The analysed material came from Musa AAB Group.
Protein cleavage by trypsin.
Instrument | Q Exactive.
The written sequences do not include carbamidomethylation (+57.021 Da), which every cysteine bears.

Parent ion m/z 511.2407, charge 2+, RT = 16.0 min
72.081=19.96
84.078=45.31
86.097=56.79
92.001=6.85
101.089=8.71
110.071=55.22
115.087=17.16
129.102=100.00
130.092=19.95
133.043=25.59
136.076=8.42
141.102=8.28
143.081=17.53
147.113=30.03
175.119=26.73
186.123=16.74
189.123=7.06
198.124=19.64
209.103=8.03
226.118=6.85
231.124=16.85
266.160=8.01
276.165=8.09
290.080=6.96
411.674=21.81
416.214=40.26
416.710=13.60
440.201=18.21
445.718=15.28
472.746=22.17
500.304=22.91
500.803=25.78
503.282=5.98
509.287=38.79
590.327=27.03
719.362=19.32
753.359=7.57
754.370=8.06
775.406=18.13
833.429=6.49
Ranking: {"AACESSLQR": "near certain, 98%"}
Mods: only the fixed ones
Chemical formula: C39H68N14O16S
Monoisotopic mass: 1020.4658 Da
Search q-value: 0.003
Peak labels: 86.097 (imm(L/I)), 115.087 (a(2)), 133.043 (imm(C(cam))), 143.081 (b(2)), 175.119 (y(1)), 416.214 (internal SSLQ), 440.201 (y(7)(2+)), 590.327 (y(5)), 719.362 (y(6))